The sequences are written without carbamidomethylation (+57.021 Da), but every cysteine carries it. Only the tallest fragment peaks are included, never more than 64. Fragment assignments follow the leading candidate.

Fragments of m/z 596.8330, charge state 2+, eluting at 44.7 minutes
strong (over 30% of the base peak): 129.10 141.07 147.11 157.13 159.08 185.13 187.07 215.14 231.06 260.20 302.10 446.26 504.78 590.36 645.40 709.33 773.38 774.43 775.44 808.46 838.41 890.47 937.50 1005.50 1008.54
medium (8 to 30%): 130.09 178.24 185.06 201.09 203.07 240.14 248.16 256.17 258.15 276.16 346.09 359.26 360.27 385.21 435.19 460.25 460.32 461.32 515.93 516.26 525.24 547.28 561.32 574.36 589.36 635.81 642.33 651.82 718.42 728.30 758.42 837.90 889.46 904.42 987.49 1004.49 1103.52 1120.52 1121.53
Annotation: 1008.54 [y9] | 446.26 [y4] | 147.11 [y1] | 808.46 [y7] | 157.13 [a2] | 185.13 [b2] | 504.78 [y9^2] | 129.10 [y1-H2O] | 937.50 [y8] | 645.40 [y6] | 130.09 [y1-NH3] | 256.17 [b3] | 248.16 [y2] | 574.36 [y5] | 435.19 [internal AEYA] | 460.25 [y8-H2O^2] | 561.32 [y10^2] | 385.21 [b4]
Best match: ALAEYAKPTTK [0.99]
Error: +1.3 ppm
Neutral mass: 1191.651 Da
Likely co-fragmented peptide: ADDDGQETVIK (2+, m/z 595.78): 187.07 [b2] | 260.20 [y2] | 302.10 [b3] | 460.32 [y4] | 589.36 [y5] | 889.46 [y8] | 1004.49 [y9]

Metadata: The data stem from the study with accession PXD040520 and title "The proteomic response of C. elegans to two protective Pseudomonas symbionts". The sample originates from Caenorhabditis elegans. Protein digestion was performed with trypsin. Instrument = Orbitrap Fusion Lumos; fragmentation = HCD.